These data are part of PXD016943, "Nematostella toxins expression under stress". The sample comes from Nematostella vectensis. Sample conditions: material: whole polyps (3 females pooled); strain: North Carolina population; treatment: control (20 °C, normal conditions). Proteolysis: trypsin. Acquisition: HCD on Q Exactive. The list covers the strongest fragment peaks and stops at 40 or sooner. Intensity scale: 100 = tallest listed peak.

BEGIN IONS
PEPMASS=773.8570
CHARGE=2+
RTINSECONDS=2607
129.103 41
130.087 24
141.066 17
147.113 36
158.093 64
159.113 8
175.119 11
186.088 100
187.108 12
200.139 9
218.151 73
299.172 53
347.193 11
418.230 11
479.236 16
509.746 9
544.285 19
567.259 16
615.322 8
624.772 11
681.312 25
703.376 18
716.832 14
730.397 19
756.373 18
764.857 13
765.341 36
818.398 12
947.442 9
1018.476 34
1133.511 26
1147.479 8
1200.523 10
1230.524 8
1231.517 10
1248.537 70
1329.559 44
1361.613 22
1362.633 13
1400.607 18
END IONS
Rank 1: NAIDDAEDREAEAK
Assignment confidence: 0.99
Error: +5.7 ppm; Share of listed intensity explained: 85%; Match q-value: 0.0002; From protein: Uncharacterized protein (NEMVEDRAFT_v1g63023, A7RM94); Residues: 9-22; Organism: Nematostella vectensis; Precursor neutral mass: 1545.699 Da; Order not shown by the fragments: R9-E10
Peak assignments:
b2 186.088
y2 218.151
y11 1248.537
a2 158.093
b3 299.172
b12 1329.559
y1-H2O 129.103
y1 147.113
p-NH3^2+ 765.341
y9 1018.476
y10 1133.511
y12^2+ 681.312
y1-NH3 130.087
y12 1361.613
y6 703.376
b13 1400.607
y10^2+ 567.259
y13^2+ 716.832
p-H2O^2+ 764.857
y7 818.398
y4 418.230
y3 347.193
y11^2+ 624.772
y11-NH3 1231.517
b11 1200.523
y8 947.442
y2-H2O 200.139
y9^2+ 509.746
y11-H2O 1230.524